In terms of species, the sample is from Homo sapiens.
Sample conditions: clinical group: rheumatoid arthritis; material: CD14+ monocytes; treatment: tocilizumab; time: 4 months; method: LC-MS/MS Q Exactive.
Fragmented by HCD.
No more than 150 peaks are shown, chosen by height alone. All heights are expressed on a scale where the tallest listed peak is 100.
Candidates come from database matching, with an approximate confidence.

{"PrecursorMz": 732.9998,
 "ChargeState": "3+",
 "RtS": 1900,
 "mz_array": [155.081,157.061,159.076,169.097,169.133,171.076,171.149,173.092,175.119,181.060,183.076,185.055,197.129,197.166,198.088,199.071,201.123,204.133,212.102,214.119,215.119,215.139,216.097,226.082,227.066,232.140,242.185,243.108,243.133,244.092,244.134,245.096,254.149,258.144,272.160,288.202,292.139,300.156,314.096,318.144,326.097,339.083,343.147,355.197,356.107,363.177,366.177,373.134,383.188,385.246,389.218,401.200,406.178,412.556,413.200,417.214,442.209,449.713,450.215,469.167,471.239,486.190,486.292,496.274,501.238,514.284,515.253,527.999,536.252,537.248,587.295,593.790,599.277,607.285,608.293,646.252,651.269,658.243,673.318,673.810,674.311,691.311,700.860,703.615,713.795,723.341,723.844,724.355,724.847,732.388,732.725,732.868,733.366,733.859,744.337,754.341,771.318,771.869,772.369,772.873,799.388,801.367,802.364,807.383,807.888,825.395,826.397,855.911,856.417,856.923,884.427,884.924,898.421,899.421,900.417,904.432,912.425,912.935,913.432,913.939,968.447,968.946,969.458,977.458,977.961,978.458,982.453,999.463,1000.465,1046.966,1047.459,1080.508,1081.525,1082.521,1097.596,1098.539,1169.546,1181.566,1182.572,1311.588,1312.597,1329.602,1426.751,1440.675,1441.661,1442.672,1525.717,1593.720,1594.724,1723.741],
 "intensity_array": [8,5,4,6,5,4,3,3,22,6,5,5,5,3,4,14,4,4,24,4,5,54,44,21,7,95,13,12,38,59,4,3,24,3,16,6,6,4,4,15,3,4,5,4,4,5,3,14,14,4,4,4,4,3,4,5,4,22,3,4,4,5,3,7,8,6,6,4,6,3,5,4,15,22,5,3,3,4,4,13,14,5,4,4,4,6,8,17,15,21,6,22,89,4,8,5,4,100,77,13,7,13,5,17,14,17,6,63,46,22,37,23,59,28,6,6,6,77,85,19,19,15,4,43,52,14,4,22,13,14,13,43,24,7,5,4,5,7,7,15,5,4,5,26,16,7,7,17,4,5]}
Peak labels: 175.119: y1; 232.140: y2; 501.238: y5; 593.790: y11(2+); 673.810: y12(2+); 723.341: y13(2+); 771.869: y14(2+); 807.383: y15(2+); 855.911: y16(2+); 884.427: y17(2+); 912.935: y18(2+); 977.458: y19(2+); 244.092: b2; 373.134: b3; 968.447: y9-H2O; 1081.525: y10-H2O; 1169.546: y11-NH3; 1525.717: y14-NH3; 904.432: y18-NH3(2+); 226.082: b2-H2O; 227.066: b2-NH3; 356.107: b3-NH3; 469.167: b5-H2O; 216.097: a2; 155.081: internal GP; 169.097: internal PA; 169.133: internal PV-CO; 197.129: internal PV; 201.123: internal SL; 212.102: internal GGP; 215.139: internal LE-CO; 243.133: internal LE; 401.200: internal SLEA; 244.134: internal LE M+1; 245.096: b2 M+1; 674.311: y12(2+) M+1; 723.844: y13(2+) M+1; 772.369: y14(2+) M+1; 772.873: y14(2+) M+2; 807.888: y15(2+) M+1; 856.417: y16(2+) M+1; 856.923: y16(2+) M+2; 884.924: y17(2+) M+1; 913.432: y18(2+) M+1; 913.939: y18(2+) M+2; 969.458: y9-H2O M+1; 977.961: y19(2+) M+1; 978.458: y19(2+) M+2; 1082.521: y10-H2O M+1
Peptide: NEEGGPAPVC[+57.0215]SLEAERGPDGR (confidence 99%)
Elemental formula: C88H141N29O35S; Bond coverage: 12 of 20; From protein: Vacuolar protein sorting-associated protein 18 homolog (VPS18, Q9P253); Location: 197-217; Organism: Homo sapiens; Residues whose order the peaks leave open: N1-E2, S11-R16, G17-D19